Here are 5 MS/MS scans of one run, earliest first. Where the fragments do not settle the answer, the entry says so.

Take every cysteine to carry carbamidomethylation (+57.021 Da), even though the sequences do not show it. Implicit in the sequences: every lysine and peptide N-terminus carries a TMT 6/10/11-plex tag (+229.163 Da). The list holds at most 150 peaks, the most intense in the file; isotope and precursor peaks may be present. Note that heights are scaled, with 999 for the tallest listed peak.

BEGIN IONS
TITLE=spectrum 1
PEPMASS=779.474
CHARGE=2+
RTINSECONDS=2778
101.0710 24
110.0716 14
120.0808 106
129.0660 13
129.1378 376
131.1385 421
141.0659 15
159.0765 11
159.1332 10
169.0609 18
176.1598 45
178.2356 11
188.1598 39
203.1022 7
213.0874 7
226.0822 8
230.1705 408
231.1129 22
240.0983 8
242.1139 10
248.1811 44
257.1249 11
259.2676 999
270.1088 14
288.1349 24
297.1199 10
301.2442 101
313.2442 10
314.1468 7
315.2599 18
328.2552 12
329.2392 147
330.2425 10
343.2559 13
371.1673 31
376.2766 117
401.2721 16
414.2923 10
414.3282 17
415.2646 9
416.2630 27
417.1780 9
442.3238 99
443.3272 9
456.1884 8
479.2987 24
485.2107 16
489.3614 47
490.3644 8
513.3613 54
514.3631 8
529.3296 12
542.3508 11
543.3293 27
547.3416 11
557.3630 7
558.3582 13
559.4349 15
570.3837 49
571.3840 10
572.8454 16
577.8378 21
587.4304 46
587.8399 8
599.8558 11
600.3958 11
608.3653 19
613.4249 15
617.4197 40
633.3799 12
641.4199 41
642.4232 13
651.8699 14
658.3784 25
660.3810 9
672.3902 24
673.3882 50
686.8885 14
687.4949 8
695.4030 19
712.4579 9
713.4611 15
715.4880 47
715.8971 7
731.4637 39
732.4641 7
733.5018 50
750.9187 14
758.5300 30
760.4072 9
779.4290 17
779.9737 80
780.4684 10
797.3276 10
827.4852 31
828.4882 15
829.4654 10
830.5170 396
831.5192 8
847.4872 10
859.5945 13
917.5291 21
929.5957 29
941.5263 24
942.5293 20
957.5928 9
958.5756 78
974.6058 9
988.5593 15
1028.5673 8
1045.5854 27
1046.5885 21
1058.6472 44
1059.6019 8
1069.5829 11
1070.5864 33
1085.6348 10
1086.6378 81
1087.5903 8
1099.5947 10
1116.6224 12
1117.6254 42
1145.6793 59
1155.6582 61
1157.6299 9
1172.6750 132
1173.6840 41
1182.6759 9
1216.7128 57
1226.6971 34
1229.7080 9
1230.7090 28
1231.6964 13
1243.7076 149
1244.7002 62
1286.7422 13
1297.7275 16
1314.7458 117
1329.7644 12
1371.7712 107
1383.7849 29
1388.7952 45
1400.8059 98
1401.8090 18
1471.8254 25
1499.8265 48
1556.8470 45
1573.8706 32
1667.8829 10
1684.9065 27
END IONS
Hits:
* VIAGAAN(+0.98)NQLK (prob. 95%)
Chemical formula: C63[13C]8H122N16[15N]2O20
Explained intensity: 35%
Marked peaks: 131.1385 -> tag reporter; 230.1705 -> intact tag; 129.1378 -> tag reporter; 329.2392 -> b1; 376.2766 -> y1; 301.2442 -> a1; 442.3238 -> b2; 513.3613 -> b3; 570.3837 -> b4; 489.3614 -> y2; 641.4199 -> b5; 617.4197 -> y3; 731.4637 -> y4; 827.4852 -> b7; 1045.5854 -> y8; 941.5263 -> b8; 101.0710 -> Q immonium; 1046.5885 -> y8 13C; 917.5291 -> y6; 942.5293 -> b8 13C; 414.3282 -> a2; 988.5593 -> y7; 828.4882 -> b7 13C; 613.4249 -> a5; 642.4232 -> b5 13C; 1116.6224 -> y9; 1069.5829 -> b9; 600.3958 -> y3-NH3; 571.3840 -> b4 13C; 330.2425 -> b1 13C; 1099.5947 -> y9-NH3; 829.4654 -> y5-NH3; 443.3272 -> b2 13C; 1182.6759 -> b10; 1229.7080 -> y10; 712.4579 -> b6; 514.3631 -> b3 13C; 490.3644 -> y2 13C; 1028.5673 -> y8-NH3; 732.4641 -> y4 13C

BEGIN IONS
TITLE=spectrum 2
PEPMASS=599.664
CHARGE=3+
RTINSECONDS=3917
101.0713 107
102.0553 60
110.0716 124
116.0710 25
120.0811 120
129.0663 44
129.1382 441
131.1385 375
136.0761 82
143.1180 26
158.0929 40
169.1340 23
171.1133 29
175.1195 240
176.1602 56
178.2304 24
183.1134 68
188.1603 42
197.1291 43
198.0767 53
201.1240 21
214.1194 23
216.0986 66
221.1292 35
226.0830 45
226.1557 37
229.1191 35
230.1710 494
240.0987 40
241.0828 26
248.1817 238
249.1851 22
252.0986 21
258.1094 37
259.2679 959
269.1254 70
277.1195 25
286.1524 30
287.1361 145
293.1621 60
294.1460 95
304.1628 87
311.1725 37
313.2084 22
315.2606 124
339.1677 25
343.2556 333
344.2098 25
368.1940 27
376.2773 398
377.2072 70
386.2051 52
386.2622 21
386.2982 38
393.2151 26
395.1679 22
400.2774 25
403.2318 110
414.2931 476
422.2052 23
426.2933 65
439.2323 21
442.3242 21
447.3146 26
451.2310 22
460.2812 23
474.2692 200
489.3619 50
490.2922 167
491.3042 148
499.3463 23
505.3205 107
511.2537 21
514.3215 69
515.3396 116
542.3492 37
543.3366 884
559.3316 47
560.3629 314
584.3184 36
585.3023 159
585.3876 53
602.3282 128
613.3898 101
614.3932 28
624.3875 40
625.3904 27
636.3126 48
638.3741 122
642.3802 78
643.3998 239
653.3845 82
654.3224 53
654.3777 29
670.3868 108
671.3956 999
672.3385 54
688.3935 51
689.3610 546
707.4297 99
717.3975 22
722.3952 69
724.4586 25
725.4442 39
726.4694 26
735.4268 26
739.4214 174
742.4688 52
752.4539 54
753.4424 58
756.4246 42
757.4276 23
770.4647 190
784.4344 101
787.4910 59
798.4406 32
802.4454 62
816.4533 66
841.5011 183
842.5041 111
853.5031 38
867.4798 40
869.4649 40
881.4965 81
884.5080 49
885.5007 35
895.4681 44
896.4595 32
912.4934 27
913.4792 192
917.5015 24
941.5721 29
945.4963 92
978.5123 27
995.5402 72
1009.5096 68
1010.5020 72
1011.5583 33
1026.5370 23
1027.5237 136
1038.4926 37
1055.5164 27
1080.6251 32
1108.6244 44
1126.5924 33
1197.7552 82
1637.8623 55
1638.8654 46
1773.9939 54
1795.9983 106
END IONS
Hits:
* IAEQVNQ(-17.03)LSQAVER (prob. 75%)
* none of these (prob. 25%)
Marked peaks: 671.3956 -> b4; 543.3366 -> b3; 689.3610 -> y6; 230.1710 -> intact tag; 414.2931 -> b2; 129.1382 -> tag reporter; 131.1385 -> tag reporter; 343.2556 -> b1; 175.1195 -> y1; 643.3998 -> a4; 474.2692 -> y4; 913.4792 -> y8; 770.4647 -> b5; 585.3023 -> y5-NH3; 287.1361 -> y2-NH3; 1027.5237 -> y9; 602.3282 -> y5; 315.2606 -> a1; 515.3396 -> a3; 403.2318 -> y3; 101.0713 -> Q immonium; 784.4344 -> y7-H2O; 304.1628 -> y2; 653.3845 -> b4-H2O; 995.5402 -> b7; 1010.5020 -> y9-NH3; 1009.5096 -> y9-H2O; 183.1134 -> internal-LS-H2O; 216.0986 -> internal-SQ; 802.4454 -> y7; 102.0553 -> E immonium; 753.4424 -> b5-NH3; 752.4539 -> b5-H2O; 672.3385 -> y6-NH3; 742.4688 -> a5; 386.2051 -> y3-NH3; 884.5080 -> b6; 226.0830 -> internal-NQ(-17.03); 895.4681 -> y8-H2O; 1108.6244 -> b8; 158.0929 -> y1-NH3; 240.0987 -> internal-EQ-H2O; 867.4798 -> b6-NH3; 386.2982 -> a2; 258.1094 -> internal-EQ; 584.3184 -> y5-H2O; 229.1191 -> internal-VE; 1126.5924 -> y10; 896.4595 -> y8-NH3; 1080.6251 -> a8; 286.1524 -> y2-H2O; 171.1133 -> internal-AV; 978.5123 -> b7-NH3; 393.2151 -> y7-NH3²⁺; 143.1180 -> internal-AV-CO; 339.1677 -> internal-NQ(-17.03)L; 214.1194 -> internal-VN; 201.1240 -> internal-LS

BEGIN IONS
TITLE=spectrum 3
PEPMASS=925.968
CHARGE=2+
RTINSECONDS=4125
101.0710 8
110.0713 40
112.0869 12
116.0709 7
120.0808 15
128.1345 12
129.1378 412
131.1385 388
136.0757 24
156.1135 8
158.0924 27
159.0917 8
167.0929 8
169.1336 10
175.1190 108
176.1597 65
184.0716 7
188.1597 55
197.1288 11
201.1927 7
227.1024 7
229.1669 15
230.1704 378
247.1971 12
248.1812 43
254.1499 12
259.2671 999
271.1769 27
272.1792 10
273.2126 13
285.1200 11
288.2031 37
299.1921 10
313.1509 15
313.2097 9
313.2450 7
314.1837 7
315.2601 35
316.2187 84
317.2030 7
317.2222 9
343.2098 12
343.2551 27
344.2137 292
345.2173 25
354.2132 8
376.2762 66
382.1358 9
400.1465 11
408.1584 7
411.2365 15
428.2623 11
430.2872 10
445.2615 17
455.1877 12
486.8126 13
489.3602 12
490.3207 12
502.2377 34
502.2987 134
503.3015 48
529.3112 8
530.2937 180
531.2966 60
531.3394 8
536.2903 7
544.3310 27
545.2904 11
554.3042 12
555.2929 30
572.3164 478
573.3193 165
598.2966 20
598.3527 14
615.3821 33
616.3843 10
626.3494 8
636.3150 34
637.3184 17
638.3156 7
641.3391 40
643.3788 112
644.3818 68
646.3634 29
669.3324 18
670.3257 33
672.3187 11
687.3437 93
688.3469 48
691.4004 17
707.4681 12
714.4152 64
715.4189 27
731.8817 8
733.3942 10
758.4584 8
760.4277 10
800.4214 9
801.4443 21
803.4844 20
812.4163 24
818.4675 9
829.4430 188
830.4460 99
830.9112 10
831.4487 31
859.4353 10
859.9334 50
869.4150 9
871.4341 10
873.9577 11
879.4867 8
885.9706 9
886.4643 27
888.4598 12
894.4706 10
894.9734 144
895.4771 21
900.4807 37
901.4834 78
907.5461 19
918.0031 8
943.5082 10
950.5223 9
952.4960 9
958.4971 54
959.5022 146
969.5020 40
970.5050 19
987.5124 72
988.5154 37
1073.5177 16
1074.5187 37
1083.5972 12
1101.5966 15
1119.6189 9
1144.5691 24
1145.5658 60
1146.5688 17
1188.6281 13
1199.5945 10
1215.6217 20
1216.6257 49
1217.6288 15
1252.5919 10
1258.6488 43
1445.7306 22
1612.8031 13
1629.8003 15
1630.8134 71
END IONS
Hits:
* NWLADASLN(+0.98)GSGM(+15.99)LR (prob. 90%)
Chemical formula: C76[13C]4H128N21[15N]O26S
Explained intensity: 57%
Marked peaks: 572.3164 -> y6-CH4SO; 129.1378 -> tag reporter; 131.1385 -> tag reporter; 230.1704 -> intact tag; 344.2137 -> b1; 829.4430 -> b5; 530.2937 -> b2; 573.3193 -> y6-CH4SO 13C; 502.2987 -> a2; 643.3788 -> b3; 175.1190 -> y1; 830.4460 -> b5 13C; 687.3437 -> y7-CH4SO; 316.2187 -> a1; 987.5124 -> b7; 644.3818 -> b3 13C; 714.4152 -> b4; 531.2966 -> b2 13C; 958.4971 -> y10-CH4SO; 688.3469 -> y7-CH4SO 13C; 503.3015 -> a2 13C; 969.5020 -> b7-H2O; 288.2031 -> y2; 900.4807 -> b6; 988.5154 -> b7 13C; 636.3150 -> y6; 615.3821 -> a3; 831.4487 -> b5 13C2; 271.1769 -> y2-NH3; 715.4189 -> b4 13C; 158.0924 -> y1-NH3; 345.2173 -> b1 13C; 1144.5691 -> y12-CH4SO; 812.4163 -> b5-NH3; 801.4443 -> a5; 1215.6217 -> b9; 970.5050 -> b7-H2O 13C; 637.3184 -> y6 13C; 1073.5177 -> y11-CH4SO; 128.1345 -> tag reporter; 112.0869 -> R-NH3 immonium; 428.2623 -> y4-CH4SO; 272.1792 -> y2-NH3 13C; 616.3843 -> a3 13C; 317.2222 -> a1 13C; 626.3494 -> b3-NH3; 159.0917 -> W immonium

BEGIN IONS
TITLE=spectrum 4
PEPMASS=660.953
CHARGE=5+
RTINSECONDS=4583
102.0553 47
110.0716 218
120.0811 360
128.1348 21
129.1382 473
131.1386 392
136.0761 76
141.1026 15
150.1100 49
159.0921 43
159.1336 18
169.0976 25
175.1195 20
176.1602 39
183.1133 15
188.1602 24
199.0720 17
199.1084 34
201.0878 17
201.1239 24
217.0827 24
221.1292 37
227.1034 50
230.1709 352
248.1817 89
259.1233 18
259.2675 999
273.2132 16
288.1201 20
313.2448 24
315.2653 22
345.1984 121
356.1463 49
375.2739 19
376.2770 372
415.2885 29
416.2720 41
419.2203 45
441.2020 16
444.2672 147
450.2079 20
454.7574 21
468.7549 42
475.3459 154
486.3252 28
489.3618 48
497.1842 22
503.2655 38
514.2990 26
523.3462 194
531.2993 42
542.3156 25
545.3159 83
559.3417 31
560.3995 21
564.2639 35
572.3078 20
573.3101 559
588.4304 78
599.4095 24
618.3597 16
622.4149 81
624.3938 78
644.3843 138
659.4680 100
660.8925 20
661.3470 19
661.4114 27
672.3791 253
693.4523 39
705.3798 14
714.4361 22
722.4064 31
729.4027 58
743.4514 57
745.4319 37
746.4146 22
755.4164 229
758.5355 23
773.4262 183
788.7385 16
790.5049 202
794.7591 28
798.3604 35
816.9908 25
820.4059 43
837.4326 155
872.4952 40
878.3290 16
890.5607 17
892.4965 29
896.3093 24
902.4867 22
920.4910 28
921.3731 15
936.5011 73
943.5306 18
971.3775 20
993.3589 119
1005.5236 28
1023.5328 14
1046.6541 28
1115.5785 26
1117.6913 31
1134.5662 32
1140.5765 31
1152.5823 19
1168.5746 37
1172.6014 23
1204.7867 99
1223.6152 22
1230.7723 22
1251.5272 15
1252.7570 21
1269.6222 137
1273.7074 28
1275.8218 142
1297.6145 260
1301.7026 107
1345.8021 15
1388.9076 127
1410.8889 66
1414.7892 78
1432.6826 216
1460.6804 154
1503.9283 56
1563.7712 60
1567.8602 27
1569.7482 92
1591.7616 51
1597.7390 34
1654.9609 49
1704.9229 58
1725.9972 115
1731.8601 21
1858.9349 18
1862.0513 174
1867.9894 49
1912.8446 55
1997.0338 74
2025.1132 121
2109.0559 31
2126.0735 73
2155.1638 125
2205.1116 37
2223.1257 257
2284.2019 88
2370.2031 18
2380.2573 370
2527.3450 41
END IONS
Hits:
* DVEVTFPEEYHAEDLAGKPAVFK, carrying a sodium ion in place of a proton (+21.982 Da) at an undetermined site (prob. 90%)
Marked peaks: 573.3101 -> b3; 129.1382 -> tag reporter; 131.1386 -> tag reporter; 376.2770 -> y1; 120.0811 -> F immonium; 230.1709 -> intact tag; 1297.6145 -> b9; 672.3791 -> b4; 755.4164 -> b5-H2O; 110.0716 -> H immonium; 1432.6826 -> a10; 790.5049 -> y5; 523.3462 -> y2; 773.4262 -> b5; 1460.6804 -> b10; 444.2672 -> b2; 1275.8218 -> y8; 644.3843 -> a4; 1269.6222 -> a9; 1388.9076 -> y9; 2155.1638 -> y15; 345.1984 -> b1; 1204.7867 -> y7; 1569.7482 -> a11; 2284.2019 -> y16; 545.3159 -> a3; 622.4149 -> y3; 136.0761 -> Y immonium; 1503.9283 -> y10; 1912.8446 -> b14; 227.1034 -> internal-PE; 102.0553 -> E immonium; 416.2720 -> a2; 693.4523 -> y4; 745.4319 -> a5; 1597.7390 -> b11; 199.1084 -> internal-PE-CO; 892.4965 -> a6; 415.2885 -> internal-GK; 920.4910 -> b6; 486.3252 -> internal-AGK; 816.9908 -> y11²⁺; 169.0976 -> internal-PA; 201.1239 -> internal-VT; 599.4095 -> internal-LAGK; 902.4867 -> b6-H2O; 128.1348 -> tag reporter; 572.3078 -> y21⁵⁺; 201.0878 -> internal-AE; 183.1133 -> internal-VT-H2O; 141.1026 -> internal-PA-CO

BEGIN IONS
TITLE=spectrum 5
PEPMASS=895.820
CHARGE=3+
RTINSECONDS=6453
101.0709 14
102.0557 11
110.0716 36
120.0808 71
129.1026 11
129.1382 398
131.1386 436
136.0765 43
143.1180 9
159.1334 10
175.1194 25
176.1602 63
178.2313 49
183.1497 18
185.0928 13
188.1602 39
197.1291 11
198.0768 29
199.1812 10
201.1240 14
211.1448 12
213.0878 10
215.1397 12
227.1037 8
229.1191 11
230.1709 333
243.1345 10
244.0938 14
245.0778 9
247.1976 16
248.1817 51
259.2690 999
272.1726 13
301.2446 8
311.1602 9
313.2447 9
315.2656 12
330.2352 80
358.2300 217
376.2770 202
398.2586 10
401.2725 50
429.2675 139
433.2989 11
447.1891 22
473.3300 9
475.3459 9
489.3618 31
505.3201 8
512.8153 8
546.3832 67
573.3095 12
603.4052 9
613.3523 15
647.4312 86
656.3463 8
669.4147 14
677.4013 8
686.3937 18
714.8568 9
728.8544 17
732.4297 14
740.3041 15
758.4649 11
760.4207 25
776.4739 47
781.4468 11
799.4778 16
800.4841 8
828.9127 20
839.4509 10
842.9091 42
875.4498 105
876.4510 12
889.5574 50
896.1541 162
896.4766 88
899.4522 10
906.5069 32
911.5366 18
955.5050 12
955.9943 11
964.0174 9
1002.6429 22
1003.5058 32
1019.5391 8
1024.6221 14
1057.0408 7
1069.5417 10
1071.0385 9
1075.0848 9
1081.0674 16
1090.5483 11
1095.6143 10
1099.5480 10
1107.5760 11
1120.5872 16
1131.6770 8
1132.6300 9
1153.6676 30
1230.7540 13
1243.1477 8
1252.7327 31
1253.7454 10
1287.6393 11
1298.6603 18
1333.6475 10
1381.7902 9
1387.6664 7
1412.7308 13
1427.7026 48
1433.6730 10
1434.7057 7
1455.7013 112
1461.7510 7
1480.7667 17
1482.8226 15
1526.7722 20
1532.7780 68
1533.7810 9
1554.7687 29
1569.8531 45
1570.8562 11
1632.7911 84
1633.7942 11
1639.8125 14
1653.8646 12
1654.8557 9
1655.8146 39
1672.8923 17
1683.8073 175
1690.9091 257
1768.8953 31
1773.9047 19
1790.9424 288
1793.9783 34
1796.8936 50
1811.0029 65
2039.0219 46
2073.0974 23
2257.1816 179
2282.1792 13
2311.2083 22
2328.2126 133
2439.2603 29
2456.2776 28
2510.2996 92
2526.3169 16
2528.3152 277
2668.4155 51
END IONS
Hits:
* QAPSFDQLSTEVEILETGIK and a sodium ion in place of a proton (+21.982 Da), position not fixed by the fragments (prob. 90%)
Marked peaks: 131.1386 -> tag reporter; 129.1382 -> tag reporter; 230.1709 -> intact tag; 358.2300 -> b1; 376.2770 -> y1; 2257.1816 -> y18; 1683.8073 -> b13; 429.2675 -> b2; 2328.2126 -> y19; 1455.7013 -> b11; 875.4498 -> b6; 647.4312 -> y4; 330.2352 -> a1; 120.0808 -> F immonium; 546.3832 -> y3; 1811.0029 -> y14; 889.5574 -> y6; 401.2725 -> a2; 1796.8936 -> b14; 1427.7026 -> a11; 776.4739 -> y5; 2039.0219 -> b16; 1569.8531 -> y12; 1655.8146 -> a13; 1793.9783 -> y14-NH3; 1003.5058 -> b7; 1768.8953 -> a14; 489.3618 -> y2; 1554.7687 -> b12; 760.4207 -> b5; 2073.0974 -> y16; 1002.6429 -> y7; 447.1891 -> internal-PSFD; 2311.2083 -> y19-NH3; 1526.7722 -> a12; 1120.5872 -> y18-NH3²⁺; 613.3523 -> b4; 1482.8226 -> y11; 732.4297 -> a5; 101.0709 -> Q immonium; 1230.7540 -> y9; 876.4510 -> b6 13C; 758.4649 -> y5-H2O; 1570.8562 -> y12 13C; 102.0557 -> E immonium; 1287.6393 -> b10-NH3; 1381.7902 -> y10; 1131.6770 -> y8

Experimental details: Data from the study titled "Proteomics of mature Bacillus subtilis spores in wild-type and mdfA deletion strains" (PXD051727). Taxonomy: Bacillus subtilis PY79. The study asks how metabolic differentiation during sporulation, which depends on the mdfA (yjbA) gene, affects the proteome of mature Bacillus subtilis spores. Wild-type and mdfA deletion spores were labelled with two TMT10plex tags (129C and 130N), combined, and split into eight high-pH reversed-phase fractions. The proteins underwent trypsin digestion. The mass spectrometer used for acquisition was Orbitrap Fusion.